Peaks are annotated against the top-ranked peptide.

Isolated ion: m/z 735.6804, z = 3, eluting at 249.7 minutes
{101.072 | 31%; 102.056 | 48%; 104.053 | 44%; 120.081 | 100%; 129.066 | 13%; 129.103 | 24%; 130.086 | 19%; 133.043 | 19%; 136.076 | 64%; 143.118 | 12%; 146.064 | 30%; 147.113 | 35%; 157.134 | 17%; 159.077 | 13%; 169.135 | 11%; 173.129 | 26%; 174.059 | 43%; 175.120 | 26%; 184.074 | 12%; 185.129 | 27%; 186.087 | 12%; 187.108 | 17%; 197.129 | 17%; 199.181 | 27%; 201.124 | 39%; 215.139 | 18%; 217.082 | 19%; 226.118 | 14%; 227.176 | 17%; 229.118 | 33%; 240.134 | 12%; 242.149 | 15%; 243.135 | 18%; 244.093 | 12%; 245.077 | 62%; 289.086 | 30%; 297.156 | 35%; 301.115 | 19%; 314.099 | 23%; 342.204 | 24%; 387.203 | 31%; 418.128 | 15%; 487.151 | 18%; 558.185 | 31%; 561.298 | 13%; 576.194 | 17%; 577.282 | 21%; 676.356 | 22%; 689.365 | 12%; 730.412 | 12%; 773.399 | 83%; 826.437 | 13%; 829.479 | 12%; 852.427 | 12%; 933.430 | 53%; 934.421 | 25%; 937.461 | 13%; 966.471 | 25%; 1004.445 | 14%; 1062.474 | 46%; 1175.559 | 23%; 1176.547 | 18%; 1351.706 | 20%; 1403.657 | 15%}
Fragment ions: 102.056 imm E | 104.053 imm M | 133.043 imm C(cam) | 146.064 a1 | 174.059 b1 | 175.120 y1 | 289.086 b2 | 342.204 internal LLD | 387.203 y6++ | 418.128 b3 | 487.151 b4-H2O | 558.185 b5-H2O | 576.194 b5 | 577.282 y4 | 773.399 y6 | 933.430 y7 | 1062.474 y8 | 1175.559 y9 | 1403.657 y11
Candidate: (ac)-MDESALLDLLEC(cam)PVC(cam)LER (99%)
Mods: acetylation on the N-terminus, carbamidomethylation on C12 and carbamidomethylation on C15; Mass error: +1.4 ppm; Intensity explained: 38%; Species: Homo sapiens; Neutral mass: 2204.019 Da; Residues whose order the peaks leave open: S4-A5, D8-L9, P13-V14, C15-E17

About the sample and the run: The analysed material came from Homo sapiens. Sample conditions: material: cells; extract: HLA class I bound peptides (immunoprecipitation); fraction: SCX fraction 1. Ions fragmented via HCD.